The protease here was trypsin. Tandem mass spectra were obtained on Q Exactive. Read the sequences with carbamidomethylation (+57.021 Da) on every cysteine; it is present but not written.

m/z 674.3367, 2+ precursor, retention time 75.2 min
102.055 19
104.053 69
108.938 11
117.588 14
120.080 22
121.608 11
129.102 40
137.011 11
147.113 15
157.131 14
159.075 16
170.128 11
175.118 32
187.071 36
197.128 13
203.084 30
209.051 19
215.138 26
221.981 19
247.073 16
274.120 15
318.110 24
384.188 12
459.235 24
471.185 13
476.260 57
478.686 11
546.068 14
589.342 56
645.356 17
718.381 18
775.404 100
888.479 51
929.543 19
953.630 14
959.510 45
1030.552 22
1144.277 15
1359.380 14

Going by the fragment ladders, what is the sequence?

Precursor m/z 674.3367 at 2+ works out to 1346.659 Da neutral mass.

y fragments, read from the C-terminus, starting with one water and one proton (19.018):
y1 175.118: +156.100 = R
y ion 476.260: +301.142 = residues left unassigned
y ion 589.342: +113.082 = L/I
y ion 718.381: +129.039 = E
y ion 775.404: +57.023 = G
y ion 888.479: +113.075 = L/I
y ion 1030.552: +142.073 = tentatively A + A
Remaining mass between the last y ion and MH+: 317.11 = maybe M + W; order not shown

Series: b; read from: N-terminus; start: a proton (1.007):
b ion 187.071: +186.064 = maybe W, or A + D, or E + G; order not shown
b ion 318.110: +131.039 = M

The steps fix <gap 186.064>M<gap 142.073>LGEL<gap 301.142>R, where a mass stands for residues that they leave open. Leu and Ile weigh the same, so both are written L.

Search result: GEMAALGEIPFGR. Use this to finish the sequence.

186.064 = GE (calculated 186.064)
142.073 = AA (calculated 142.074)
301.142 = PFG (calculated 301.143)
Whole peptide: calculated 1346.665 Da, measured 1346.659.

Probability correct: 0.99
Assignments:
  102.055 E immonium
  104.053 M immonium
  120.080 F immonium
  159.075 a2
  175.118 y1
  187.071 b2
  203.084 internal MA
  274.120 internal MAA
  318.110 b3
  459.235 y4-NH3
  476.260 y4
  589.342 y5
  718.381 y6
  775.404 y7
  888.479 y8
  1030.552 y10